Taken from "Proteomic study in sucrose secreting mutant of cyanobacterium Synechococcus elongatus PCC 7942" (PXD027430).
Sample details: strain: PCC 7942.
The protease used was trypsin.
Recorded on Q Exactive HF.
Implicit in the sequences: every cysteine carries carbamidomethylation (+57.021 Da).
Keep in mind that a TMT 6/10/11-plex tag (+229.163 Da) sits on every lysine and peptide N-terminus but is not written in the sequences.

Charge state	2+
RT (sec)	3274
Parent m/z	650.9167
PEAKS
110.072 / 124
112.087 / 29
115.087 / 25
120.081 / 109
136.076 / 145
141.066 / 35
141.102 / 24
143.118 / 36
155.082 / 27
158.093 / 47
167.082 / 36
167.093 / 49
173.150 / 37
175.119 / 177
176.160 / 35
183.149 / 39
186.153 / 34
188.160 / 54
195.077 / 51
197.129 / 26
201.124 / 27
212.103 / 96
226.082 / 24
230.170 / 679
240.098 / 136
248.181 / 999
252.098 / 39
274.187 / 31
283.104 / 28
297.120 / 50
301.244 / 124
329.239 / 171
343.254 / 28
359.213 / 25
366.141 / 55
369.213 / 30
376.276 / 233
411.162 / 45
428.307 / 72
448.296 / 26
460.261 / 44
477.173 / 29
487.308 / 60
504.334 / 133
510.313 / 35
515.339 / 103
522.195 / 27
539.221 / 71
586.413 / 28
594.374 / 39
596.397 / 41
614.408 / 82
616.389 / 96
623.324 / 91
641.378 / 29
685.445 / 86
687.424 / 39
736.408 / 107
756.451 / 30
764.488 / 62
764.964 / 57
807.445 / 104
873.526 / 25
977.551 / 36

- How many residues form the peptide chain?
  Length: 10 residues.

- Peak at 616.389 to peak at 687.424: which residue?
  Gap: 71.035 | Match: alanine (A) | Residue mass: 71.037

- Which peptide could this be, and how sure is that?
  VVSVALTRAR
Match probability: 99%

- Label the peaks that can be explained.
  112.087 Imm-R-NH3; 158.093 y_1-NH3; 175.119 y_1; 230.170 tag ion; 301.244 a_1; 329.239 b_1; 428.307 b_2; 515.339 b_3; 586.413 a_4; 596.397 b_4-H2O; 614.408 b_4; 616.389 y_5; 685.445 b_5; 687.424 y_6; 873.526 y_8

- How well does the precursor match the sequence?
  -0.1 ppm, based on a calculated m/z of 650.9168.

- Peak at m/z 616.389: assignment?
  The peak at m/z 616.389 is y_5: the last 5 residues (LTRAR), charge 1+.